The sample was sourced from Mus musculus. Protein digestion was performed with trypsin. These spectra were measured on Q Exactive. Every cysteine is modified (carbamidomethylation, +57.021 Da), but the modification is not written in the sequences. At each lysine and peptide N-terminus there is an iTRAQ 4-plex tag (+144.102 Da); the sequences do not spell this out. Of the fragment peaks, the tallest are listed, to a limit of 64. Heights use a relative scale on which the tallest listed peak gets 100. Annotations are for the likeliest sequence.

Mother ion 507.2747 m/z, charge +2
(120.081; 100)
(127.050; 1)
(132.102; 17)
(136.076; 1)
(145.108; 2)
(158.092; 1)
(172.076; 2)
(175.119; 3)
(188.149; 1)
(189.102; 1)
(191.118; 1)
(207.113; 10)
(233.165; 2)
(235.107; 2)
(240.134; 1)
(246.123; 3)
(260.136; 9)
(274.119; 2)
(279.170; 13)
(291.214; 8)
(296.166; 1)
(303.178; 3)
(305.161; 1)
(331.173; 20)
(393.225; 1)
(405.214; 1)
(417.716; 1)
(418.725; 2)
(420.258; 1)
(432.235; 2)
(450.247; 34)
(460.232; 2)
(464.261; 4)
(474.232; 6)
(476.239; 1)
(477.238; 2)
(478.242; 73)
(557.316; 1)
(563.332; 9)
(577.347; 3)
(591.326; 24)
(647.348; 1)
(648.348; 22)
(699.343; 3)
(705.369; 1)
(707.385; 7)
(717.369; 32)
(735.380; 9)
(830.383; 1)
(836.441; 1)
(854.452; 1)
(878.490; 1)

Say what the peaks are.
{"y1": 132.102, "y2": 279.170, "b1": 260.136, "b2": 331.173, "b3": 478.242, "b4": 591.326, "b5": 648.348, "b6": 735.380, "y4-H2O": 405.214, "b3-H2O": 460.232, "b6-H2O": 717.369, "a2": 303.178, "a3": 450.247, "a4": 563.332, "a6": 707.385, "SF-CO internal": 207.113, "SF internal": 235.107, "imm F": 120.081, "intact tag": 145.108}

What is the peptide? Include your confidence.
DAFLGSFL
Match confidence: 99%

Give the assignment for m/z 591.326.
That's b4 at m/z 591.326, in other words the first 4 residues (DAFL), charge 1+.